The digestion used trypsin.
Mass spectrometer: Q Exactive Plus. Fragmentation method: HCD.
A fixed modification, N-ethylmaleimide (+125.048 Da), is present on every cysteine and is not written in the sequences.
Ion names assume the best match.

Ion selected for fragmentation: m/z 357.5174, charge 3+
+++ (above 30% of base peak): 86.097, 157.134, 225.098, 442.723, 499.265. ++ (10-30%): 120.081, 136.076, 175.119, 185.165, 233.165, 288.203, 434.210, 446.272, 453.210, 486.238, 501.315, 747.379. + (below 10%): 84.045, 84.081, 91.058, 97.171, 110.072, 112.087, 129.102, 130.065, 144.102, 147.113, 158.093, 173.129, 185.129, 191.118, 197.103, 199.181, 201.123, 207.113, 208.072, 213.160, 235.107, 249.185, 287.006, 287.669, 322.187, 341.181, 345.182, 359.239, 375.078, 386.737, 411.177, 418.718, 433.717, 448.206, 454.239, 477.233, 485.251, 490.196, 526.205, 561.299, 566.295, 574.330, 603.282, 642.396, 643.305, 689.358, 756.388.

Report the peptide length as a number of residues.
Its length is 9 residues.

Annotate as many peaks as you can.
175.119 [y1] | 288.203 [y2] | 359.239 [y3] | 446.272 [y4] | 561.299 [y5] | 747.379 [y6] | 442.723 [y7^2] | 486.238 [y8^2] | 158.093 [y1-NH3] | 433.717 [y7-H2O^2] | 434.210 [y7-NH3^2] | 477.233 [y8-H2O^2] | 157.134 [int(AI-CO)] | 185.129 [int(AI)] | 197.103 [int(SH-CO)] | 225.098 [int(SH)] | 411.177 [int(SHW)] | 526.205 [int(SHWD)] | 86.097 [immonium L/I] | 110.072 [immonium H] | 112.087 [immonium R-NH3]

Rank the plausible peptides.
VSHWDSAIR (firm)

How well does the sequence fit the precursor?
Error in ppm: -0.1 (calculated m/z 357.5174).

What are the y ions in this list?
y1, y2, y3, y4, y5, y6, y7 and y8.